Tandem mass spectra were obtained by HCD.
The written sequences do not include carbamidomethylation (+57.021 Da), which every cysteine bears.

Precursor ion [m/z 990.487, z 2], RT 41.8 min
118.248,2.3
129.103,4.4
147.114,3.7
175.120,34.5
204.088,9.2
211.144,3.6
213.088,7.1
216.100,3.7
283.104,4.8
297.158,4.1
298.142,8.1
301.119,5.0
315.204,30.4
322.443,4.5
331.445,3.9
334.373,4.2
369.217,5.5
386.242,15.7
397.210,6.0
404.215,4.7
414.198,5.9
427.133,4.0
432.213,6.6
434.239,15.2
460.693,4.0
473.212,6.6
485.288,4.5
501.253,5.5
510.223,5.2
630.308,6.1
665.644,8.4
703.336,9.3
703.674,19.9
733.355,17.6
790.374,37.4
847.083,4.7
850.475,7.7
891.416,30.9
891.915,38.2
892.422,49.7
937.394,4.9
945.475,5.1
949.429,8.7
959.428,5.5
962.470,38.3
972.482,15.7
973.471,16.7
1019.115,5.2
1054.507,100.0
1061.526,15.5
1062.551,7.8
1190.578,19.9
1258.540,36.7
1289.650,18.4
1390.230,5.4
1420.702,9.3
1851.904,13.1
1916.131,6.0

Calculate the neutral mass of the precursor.
A neutral mass of 1978.959 Da follows from (m/z − 1.00728) × 2.

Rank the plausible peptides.
KSGSSIMVEVATGPSDSATR 90%

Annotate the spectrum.
175.12 y1
434.24 y4
733.36 y7
790.37 y8
891.42 y9
962.47 y10
1061.53 y11
1190.58 y12
1289.65 y13
1420.70 y14
1851.90 y19
473.21 y10-NH3++
501.25 b10-NH3++

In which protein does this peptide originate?
Signal peptide peptidase-like 2B (SPPL2B, Q8TCT7), residues 371 to 390.

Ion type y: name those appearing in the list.
y1, y4, y7, y8, y9, y10, y11, y12, y13, y14 and y19.

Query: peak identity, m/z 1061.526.
mz=1061.526; ion=y11; description=the last 11 residues (VATGPSDSATR), charge 1+